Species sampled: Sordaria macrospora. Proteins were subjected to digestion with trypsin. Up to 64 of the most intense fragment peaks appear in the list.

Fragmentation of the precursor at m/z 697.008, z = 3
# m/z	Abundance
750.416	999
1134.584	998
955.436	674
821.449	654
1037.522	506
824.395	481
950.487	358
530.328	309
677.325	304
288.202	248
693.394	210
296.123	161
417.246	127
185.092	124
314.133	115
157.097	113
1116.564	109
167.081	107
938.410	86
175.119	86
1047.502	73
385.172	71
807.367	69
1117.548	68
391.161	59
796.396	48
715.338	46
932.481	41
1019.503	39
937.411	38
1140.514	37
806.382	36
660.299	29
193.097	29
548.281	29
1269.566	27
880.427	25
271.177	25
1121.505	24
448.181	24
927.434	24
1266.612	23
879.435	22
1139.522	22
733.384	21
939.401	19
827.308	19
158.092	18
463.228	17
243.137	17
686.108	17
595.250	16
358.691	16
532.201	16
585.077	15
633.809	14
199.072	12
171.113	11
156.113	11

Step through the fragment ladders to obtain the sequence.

Precursor m/z 697.008, charge 3+, neutral mass 2088.002 Da.

We read the y series from the C-terminus, starting from water plus a proton (19.018):
y1 175.119: +156.101 = R
y2 288.202: +113.083 = L/I
y3 417.246: +129.044 = E
y4 530.328: +113.082 = L/I
y5 693.394: +163.066 = Y
y6 750.416: +57.022 = G
y7 821.449: +71.033 = A
y8 950.487: +129.038 = E
y9 1037.522: +87.035 = S
y10 1134.584: +97.062 = P
Between the last y ion and the whole peptide (MH+): 954.43 = a stretch that the mass alone does not identify

Reading the b ions from the N-terminus, with a proton (1.007) as the start:
b ion 548.281: +547.274 = a stretch that the mass alone does not identify
b ion 677.325: +129.044 = E
b ion 824.395: +147.070 = F
b ion 955.436: +131.041 = M
b ion 1139.522: +184.086 = possibly P + S (order not shown)

From these steps alone: (547.274 Da)EFMPSEAGYLELR. Any L could be I.

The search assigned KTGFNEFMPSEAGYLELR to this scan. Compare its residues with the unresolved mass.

KTGFN accounts for the 547.274 gap (calc. 547.275).
The whole peptide comes to 2087.999 Da, against 2088.002 measured.

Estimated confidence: 0.99
Interpreted peaks:
y1: 175.119
y2: 288.202
y3: 417.246
y4: 530.328
y5: 693.394
y6: 750.416
y7: 821.449
y8: 950.487
y9: 1037.522
y10: 1134.584
b5: 548.281
b6: 677.325
b7: 824.395
b8: 955.436
b10: 1139.522
y1-17: 158.092
y2-17: 271.177
y6-17: 733.384
y8-18: 932.481
y9-18: 1019.503
y10-18: 1116.564
y10-17: 1117.548
b6-17: 660.299
b7-18: 806.382
b7-17: 807.367
b8-18: 937.411
b8-17: 938.410
b10-18: 1121.505
a7: 796.396
a8: 927.434
internal PS-28: 157.097
internal PS-18: 167.081
internal PS: 185.092
internal PSE-18: 296.123
internal PSE: 314.133
internal PSEA: 385.172
internal FNE: 391.161
internal GFNE: 448.181